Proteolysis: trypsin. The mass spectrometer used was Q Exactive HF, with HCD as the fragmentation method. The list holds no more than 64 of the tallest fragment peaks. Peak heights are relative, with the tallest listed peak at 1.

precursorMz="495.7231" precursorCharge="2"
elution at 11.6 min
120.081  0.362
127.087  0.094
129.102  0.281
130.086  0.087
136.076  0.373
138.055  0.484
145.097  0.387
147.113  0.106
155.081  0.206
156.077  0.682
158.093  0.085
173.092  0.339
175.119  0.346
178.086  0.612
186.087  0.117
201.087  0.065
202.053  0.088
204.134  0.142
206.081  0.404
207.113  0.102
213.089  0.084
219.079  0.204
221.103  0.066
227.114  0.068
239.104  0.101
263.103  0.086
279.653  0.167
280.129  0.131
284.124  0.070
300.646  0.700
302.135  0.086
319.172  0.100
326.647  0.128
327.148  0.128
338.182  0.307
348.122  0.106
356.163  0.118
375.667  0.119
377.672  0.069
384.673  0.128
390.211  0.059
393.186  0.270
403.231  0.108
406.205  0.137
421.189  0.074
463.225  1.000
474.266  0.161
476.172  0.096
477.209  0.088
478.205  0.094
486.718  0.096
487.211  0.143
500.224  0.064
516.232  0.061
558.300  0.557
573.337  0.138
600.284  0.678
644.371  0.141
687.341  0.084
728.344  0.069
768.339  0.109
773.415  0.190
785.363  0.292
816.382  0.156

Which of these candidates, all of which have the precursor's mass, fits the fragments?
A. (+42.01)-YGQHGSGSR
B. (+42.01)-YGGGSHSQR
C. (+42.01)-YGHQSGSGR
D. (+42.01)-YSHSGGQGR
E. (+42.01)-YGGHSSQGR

Answer: A
Matched ions (b and y): 11 for A, 7 for B, 8 for C, 4 for D and 6 for E.

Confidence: 90%
Explained peaks:
ion	m/z
y1	175.119
y3	319.172
y4	406.205
y5	463.225
y6	600.284
y6++	300.646
y7	728.344
y8	785.363
y8++	393.186
b1	206.081
b2	263.103
y1-NH3	158.093
y7-NH3++	356.163
y8-NH3	768.339
y8-NH3++	384.673
a1	178.086
precursor-H2O++	486.718
precursor-NH3++	487.211
internal GQ	186.087
Imm-Y	136.076